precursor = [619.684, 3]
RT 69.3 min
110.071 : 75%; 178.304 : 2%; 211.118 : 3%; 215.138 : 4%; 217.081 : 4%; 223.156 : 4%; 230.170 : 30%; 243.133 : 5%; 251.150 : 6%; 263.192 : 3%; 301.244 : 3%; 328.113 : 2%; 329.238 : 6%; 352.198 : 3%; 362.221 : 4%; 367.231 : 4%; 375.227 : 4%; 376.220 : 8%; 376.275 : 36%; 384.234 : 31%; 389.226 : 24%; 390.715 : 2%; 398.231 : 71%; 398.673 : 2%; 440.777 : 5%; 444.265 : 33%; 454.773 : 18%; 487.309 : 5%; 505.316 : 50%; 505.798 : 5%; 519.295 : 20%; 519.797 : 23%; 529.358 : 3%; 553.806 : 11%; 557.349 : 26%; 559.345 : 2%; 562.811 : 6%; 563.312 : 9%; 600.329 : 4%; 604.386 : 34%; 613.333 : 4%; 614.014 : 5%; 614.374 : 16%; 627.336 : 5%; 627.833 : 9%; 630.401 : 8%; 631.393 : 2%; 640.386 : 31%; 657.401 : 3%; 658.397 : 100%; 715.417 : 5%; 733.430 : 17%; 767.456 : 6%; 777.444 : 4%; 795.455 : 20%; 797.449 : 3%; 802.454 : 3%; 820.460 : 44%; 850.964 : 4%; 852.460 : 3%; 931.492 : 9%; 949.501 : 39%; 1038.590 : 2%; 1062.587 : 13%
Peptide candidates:
* [TMT6plex]-VDLTHLESEVEK[TMT6plex] [high]
Intensity explained: 85%; Bond coverage: 11 of 11; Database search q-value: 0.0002; Protein match: Cyclin-L2 (Ccnl2, Q9JJA7); Position in protein: 287-298
Identified fragments: H immonium 110.071; int LT 215.138; int ES 217.081; int HL-CO 223.156; whole tag 230.170; int LE 243.133; int HL 251.150; a1 301.244; b1 329.238; int LTH 352.198; y1 376.275; b5-H2O 2+ 389.226; b5 2+ 398.231; b2 444.265; b6 2+ 454.773; y2-H2O 487.309; y2 505.316; b7 2+ 519.295; b7 2+ iso1 519.797; a3 529.358; b8-H2O 2+ 553.806; b3 557.349; b8 2+ 562.811; y8 2+ 600.329; y3 604.386; b9 2+ 627.336; a4 630.401; b4-H2O 640.386; b4 658.397; y4-H2O 715.417; y4 733.430; a5 767.456; b5-H2O 777.444; b5 795.455; y5-H2O 802.454; y5 820.460; y6-H2O 931.492; y6 949.501; y7 1062.587

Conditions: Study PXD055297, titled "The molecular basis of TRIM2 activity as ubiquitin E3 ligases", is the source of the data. Organisms in this study: Homo sapiens and Mus musculus. Sample details: method: TMT isobaric labelling, high pH reversed-phase fractionation, nanoLC-MS/MS DDA; fraction: fraction 10. Peptides were produced with trypsin as the protease. Fragmentation was done with HCD.